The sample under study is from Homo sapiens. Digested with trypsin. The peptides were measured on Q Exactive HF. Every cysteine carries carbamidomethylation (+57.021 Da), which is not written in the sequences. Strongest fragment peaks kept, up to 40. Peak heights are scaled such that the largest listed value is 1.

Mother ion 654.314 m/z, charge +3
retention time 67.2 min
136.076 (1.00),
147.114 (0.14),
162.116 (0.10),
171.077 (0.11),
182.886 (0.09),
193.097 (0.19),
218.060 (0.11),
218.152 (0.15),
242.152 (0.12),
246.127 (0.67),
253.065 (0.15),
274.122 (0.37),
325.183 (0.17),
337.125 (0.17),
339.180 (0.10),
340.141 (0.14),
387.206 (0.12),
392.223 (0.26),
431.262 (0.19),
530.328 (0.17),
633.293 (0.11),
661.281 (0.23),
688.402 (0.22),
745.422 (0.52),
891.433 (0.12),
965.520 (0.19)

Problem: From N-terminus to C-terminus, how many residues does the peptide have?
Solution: Peptide length = 19 residues.

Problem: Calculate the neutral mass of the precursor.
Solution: A neutral mass of 1959.920 Da follows from (m/z − 1.00728) × 3.

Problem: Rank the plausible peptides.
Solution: CLIGCGFSTGYGSAVNVAK, 99%

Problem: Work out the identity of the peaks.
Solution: 147.114 y1; 218.152 y2; 431.262 y4; 530.328 y5; 688.402 y7; 745.422 y8; 965.520 y10; 274.122 b2; 387.206 b3; 661.281 b6; 246.127 a2; 218.060 int(GC); 136.076 immonium Y

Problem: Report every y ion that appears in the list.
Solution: y1, y2, y4, y5, y7, y8 and y10.

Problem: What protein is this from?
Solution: Alcohol dehydrogenase 1A (ADH1A, P07327), residues 171 to 189 (shared; other genes: 1).